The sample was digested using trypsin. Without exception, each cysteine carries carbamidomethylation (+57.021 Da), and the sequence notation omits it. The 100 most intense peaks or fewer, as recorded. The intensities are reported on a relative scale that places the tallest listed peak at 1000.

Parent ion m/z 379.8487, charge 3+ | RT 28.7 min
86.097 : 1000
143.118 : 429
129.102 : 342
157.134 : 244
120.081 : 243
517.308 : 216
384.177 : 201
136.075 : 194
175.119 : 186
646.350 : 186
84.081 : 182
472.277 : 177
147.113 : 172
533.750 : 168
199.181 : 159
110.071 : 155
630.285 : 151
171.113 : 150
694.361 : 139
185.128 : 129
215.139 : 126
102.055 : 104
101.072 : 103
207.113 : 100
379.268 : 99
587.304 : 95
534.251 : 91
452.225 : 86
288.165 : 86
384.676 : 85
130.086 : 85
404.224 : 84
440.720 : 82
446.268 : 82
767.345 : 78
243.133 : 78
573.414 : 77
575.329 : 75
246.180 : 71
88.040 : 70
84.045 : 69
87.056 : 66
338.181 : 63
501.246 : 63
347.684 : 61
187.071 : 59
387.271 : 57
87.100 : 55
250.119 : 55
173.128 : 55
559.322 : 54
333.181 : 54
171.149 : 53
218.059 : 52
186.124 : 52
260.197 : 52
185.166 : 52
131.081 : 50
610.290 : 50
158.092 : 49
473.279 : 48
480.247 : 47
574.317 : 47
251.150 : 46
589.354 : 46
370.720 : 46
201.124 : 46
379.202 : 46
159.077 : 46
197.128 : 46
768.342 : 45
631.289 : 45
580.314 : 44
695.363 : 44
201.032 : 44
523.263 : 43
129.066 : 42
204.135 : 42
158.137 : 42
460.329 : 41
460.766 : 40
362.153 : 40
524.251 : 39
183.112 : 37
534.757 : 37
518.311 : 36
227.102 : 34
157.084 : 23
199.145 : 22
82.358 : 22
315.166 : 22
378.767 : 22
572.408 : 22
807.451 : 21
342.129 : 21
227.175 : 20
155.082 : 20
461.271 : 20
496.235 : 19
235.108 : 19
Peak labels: 84.045 (imm(E-18)) | 86.097 (imm(L/I)) | 87.100 (imm(L/I) M+1) | 101.072 (a2) | 102.055 (imm(E)) | 110.071 (imm(H)) | 129.066 (b2) | 136.075 (imm(Y)) | 158.092 (y1-17) | 175.119 (y1) | 338.181 (y2) | 384.177 (y5^2) | 384.676 (y5^2 M+1) | 440.720 (y6^2) | 496.235 (y7-18^2) | 501.246 (y3) | 533.750 (y8^2) | 534.251 (y8^2 M+1) | 534.757 (y8^2 M+2) | 630.285 (y4) | 631.289 (y4 M+1) | 767.345 (y5) | 768.342 (y5 M+1)
First choice: AGELHEYYR
Confidence: 99%
Modified residues: none | Elemental formula: C51H72N14O16 | Calculated monoisotopic mass: 1136.5251 Da | Intensity explained: 34% | Order not shown by the fragments: none